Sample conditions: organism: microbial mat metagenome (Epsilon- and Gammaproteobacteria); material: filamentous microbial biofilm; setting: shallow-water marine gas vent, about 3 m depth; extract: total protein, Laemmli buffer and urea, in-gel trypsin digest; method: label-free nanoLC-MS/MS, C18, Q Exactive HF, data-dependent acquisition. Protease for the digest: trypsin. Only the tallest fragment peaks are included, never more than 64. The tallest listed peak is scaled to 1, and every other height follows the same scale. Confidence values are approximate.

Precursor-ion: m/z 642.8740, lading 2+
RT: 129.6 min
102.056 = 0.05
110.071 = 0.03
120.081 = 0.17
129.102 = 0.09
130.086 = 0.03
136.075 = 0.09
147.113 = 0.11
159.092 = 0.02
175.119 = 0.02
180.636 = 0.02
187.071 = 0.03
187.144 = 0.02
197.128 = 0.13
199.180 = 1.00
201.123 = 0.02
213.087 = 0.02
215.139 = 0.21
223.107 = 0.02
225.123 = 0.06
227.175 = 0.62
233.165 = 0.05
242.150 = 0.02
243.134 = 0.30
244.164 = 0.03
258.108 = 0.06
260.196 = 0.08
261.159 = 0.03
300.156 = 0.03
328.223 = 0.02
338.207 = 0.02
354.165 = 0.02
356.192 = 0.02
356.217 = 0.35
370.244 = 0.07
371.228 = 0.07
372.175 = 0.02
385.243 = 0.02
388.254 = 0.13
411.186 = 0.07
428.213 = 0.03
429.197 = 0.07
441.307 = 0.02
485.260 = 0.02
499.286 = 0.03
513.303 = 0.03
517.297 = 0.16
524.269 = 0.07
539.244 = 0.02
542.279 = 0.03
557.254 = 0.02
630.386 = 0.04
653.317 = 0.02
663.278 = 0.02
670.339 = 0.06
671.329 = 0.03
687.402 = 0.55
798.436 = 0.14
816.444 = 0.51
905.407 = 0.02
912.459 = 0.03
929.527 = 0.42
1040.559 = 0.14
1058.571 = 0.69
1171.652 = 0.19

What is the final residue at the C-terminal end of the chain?
Lysine (K)

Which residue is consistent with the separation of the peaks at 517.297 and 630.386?
The step is 113.089; leucine or isoleucine (L/I) has residue mass 113.084 and matches it.

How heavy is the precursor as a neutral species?
Computed: 1283.733 Da. Method: (m/z − 1.00728) × 2.

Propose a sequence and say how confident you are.
ILEIEGLEQLK
How sure: 0.99

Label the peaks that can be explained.
y1 147.113; y2 260.196; y3 388.254; y4 517.297; y5 630.386; y6 687.402; y7 816.444; y8 929.527; y9 1058.571; y10 1171.652; b2 227.175; b3 356.217; y1-H2O 129.102; y1-NH3 130.086; y3-H2O 370.244; y3-NH3 371.228; y4-H2O 499.286; y7-H2O 798.436; y9-H2O 1040.559; b3-H2O 338.207; a2 199.180; a3 328.223; internal-EG 187.071; internal-LE-CO 215.139; internal-LE-H2O 225.123; internal-QL 242.150; internal-LE 243.134; internal-EQ 258.108; internal-IEG 300.156; internal-EIE-H2O 354.165; internal-EIE 372.175; internal-GLEQ 428.213; internal-EIEG 429.197; internal-LEIE 485.260; immonium E 102.056

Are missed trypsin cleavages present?
No missed sites.

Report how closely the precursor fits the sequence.
The calculated m/z comes out at 642.8741, for an error of -0.2 ppm.